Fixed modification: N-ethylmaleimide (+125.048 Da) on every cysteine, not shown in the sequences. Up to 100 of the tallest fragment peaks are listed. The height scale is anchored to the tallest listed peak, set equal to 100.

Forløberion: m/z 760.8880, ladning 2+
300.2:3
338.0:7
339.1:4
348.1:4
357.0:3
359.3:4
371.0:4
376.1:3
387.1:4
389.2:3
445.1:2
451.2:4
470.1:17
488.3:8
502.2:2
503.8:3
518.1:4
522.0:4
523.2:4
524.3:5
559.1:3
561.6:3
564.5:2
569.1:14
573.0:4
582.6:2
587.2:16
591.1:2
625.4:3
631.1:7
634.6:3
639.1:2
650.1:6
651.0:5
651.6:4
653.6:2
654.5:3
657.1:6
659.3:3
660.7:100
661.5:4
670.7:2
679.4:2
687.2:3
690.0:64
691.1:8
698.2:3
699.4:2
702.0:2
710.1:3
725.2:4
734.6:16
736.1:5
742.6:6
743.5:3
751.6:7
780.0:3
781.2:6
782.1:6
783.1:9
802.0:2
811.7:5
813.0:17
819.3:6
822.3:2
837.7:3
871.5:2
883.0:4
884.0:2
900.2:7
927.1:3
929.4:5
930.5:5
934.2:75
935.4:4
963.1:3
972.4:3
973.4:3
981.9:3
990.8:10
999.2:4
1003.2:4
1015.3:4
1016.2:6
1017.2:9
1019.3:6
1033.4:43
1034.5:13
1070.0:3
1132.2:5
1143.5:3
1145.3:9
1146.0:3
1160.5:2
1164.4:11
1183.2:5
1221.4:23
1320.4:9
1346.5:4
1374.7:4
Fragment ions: 389.2 y3, 518.1 y4, 819.3 y7, 934.2 y8, 1033.4 y9, 1164.4 y10, 1221.4 y11, 1320.4 y12, 660.7 y12²⁺, 300.2 b3, 357.0 b4, 587.2 b6, 470.1 b5-H2O, 569.1 b6-H2O, 559.1 a6, 1346.5 a13, 935.4 y8 13C, 1034.5 y9 13C
First choice: TVVGMVN[+0.9840]GMLEELK
Conf.: confident
Alternative assignments: -
Modified residues: deamidation on N7; Monoisotopic mass: 1519.7626 Da; Mass error: -0.8 ppm; Explained intensity: 45%; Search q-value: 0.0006; Stretches of unproven order: T1-V2, G8-L10, E12-K14

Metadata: The digest was prepared with trypsin. Recorded with CID fragmentation (instrument: Orbitrap Fusion Lumos). Fragment tolerance: 0.5 m/z.